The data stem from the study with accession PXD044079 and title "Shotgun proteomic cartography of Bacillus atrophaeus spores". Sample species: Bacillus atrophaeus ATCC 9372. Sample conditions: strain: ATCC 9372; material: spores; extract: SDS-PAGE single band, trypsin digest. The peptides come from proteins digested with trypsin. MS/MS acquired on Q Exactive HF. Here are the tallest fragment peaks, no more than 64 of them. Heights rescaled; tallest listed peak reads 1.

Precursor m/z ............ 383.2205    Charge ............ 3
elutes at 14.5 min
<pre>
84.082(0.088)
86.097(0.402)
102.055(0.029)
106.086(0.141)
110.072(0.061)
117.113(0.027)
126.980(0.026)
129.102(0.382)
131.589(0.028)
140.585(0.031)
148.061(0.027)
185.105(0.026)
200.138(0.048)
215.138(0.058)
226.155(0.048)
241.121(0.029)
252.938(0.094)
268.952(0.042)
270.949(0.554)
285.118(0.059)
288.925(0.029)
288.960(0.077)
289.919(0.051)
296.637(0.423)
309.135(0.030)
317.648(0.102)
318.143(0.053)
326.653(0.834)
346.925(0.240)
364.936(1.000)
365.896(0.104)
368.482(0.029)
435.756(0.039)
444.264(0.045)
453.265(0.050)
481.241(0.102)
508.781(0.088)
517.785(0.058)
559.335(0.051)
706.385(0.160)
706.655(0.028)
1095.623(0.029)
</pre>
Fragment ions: 148.06 y1 +E, 285.12 y2 +H, 481.24 y4 +PV, 241.12 y4 2+, 706.39 y6 +PK, 453.27 y8 2+ +AK, 517.79 y9 2+ +E, 444.26 y8-H2O 2+, 508.78 y9-H2O 2+, 215.14 a2, 84.08 K-NH3 immonium, 86.10 L/I immonium, 102.06 E immonium, 110.07 H immonium
Peptide: LEAKPKPVHE (prob. 0.99)
Formula: C52H86N14O15
Precursor error: -0.0 ppm
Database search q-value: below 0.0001
Precursor neutral mass: 1146.640 Da
Residues the ladder does not order: A3-K4, P5-K6, P7-V8